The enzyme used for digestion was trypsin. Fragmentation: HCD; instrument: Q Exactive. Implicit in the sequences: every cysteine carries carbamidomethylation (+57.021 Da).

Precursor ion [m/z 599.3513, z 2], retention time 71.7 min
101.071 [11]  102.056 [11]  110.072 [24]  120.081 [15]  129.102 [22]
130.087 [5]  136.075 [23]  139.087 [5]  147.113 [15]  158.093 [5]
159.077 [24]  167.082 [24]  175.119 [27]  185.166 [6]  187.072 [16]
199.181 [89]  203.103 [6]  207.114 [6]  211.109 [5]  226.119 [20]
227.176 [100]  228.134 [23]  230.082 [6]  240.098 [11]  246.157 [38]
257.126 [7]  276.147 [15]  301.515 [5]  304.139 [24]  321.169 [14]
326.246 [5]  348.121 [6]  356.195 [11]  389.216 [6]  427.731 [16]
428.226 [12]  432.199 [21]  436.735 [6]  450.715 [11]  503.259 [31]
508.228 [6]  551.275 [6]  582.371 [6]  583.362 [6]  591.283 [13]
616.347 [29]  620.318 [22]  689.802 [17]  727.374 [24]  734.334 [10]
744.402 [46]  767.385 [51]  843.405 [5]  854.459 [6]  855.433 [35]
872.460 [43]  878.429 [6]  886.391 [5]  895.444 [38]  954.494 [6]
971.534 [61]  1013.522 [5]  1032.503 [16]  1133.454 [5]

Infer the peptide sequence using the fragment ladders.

With m/z 599.3513 and charge 2+, the precursor has a neutral mass of 1196.688 Da.

y series, read from the C-terminus, beginning at water plus a proton (19.018):
y1 147.113: +128.095 = K
y3 389.216: +242.103 = maybe N + Q; order not shown
y4 503.259: +114.043 = N
y5 616.347: +113.088 = L/I
y6 744.402: +128.055 = Q
y7 872.460: +128.058 = Q
y8 971.534: +99.074 = V
From the final y ion to the whole peptide (MH+): 226.16 = tentatively L/I + L/I

Starting from a proton (1.007), the b series reads from the N-terminus:
b2 227.176: +226.169 = tentatively L/I + L/I
b3 326.246: +99.070 = V
b5 582.371: +256.125 = tentatively Q + Q

From these steps alone: [gap 226.169]VQQLN[gap 242.103]K. L is written for L/I.

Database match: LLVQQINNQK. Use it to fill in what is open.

226.169: LL, 226.168 by calculation
242.103: NQ, 242.102 by calculation
Calculated mass 1196.688 Da; observed 1196.688 Da.

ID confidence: 0.99
Peak labels:
| m/z | ion |
|---|---|
| 101.071 | imm(Q) |
| 129.102 | y1-H2O |
| 130.087 | y1-NH3 |
| 147.113 | y1 |
| 199.181 | a2 |
| 227.176 | b2 |
| 228.134 | int VQ |
| 257.126 | int QQ |
| 326.246 | b3 |
| 356.195 | int VQQ |
| 389.216 | y3 |
| 428.226 | y7-NH3^2 |
| 436.735 | y7^2 |
| 503.259 | y4 |
| 582.371 | b5 |
| 616.347 | y5 |
| 727.374 | y6-NH3 |
| 744.402 | y6 |
| 855.433 | y7-NH3 |
| 872.460 | y7 |
| 954.494 | y8-NH3 |
| 971.534 | y8 |